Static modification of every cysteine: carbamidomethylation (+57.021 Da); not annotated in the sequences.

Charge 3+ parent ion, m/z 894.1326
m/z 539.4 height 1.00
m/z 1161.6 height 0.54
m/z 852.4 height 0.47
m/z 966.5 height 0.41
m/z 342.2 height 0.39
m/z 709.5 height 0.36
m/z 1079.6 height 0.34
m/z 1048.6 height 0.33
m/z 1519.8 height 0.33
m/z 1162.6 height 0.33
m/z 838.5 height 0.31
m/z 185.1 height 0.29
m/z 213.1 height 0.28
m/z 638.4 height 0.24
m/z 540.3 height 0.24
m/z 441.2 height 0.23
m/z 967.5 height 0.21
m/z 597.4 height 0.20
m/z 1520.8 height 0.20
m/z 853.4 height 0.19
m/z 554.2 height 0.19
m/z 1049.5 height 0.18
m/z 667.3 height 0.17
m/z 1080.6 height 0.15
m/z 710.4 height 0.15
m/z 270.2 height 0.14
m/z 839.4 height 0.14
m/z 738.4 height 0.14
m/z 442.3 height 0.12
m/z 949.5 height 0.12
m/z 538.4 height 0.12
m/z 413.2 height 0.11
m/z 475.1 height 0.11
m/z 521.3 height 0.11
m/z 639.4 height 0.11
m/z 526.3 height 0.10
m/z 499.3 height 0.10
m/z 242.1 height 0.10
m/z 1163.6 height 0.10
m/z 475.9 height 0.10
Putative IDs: {"ETDAHLANPVLPDEVLQEAVPGSIR(+10.01)": "99%"}
Modified residues: a heavy SILAC label on R25
Molecular formula: C110[13C]6H188N28[15N]4O40
Calculated monoisotopic mass: 2679.3743 Da
Intensity explained: 83%
Protein's organism: Homo sapiens
Order not fixed by the main ion series: E1-H5, P12-V15, G22-I24
Peak identities: 185.1 = y(1), 213.1 = b(2)-H2O, 270.2 = y(5)(2+), 442.3 = y(4), 521.3 = y(5)-H2O, 526.3 = a(5), 539.4 = y(5), 540.3 = y(5) isotope, 554.2 = b(5), 638.4 = y(6), 639.4 = y(6) isotope, 667.3 = b(6), 709.5 = y(7), 710.4 = y(7) isotope, 738.4 = b(7), 838.5 = y(8), 839.4 = y(8) isotope, 852.4 = b(8), 853.4 = b(8) isotope, 949.5 = b(9), 966.5 = y(9), 967.5 = y(9) isotope, 1048.6 = b(10), 1049.5 = b(10) isotope, 1079.6 = y(10), 1080.6 = y(10) isotope, 1161.6 = b(11), 1162.6 = b(11) isotope, 1519.8 = y(14), 1520.8 = y(14) isotope

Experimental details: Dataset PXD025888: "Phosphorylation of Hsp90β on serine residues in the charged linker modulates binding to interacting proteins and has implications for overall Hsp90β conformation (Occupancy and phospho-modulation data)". The sample was sourced from Homo sapiens. Run on Orbitrap Fusion. Expect fragment mass errors of up to 0.5 m/z.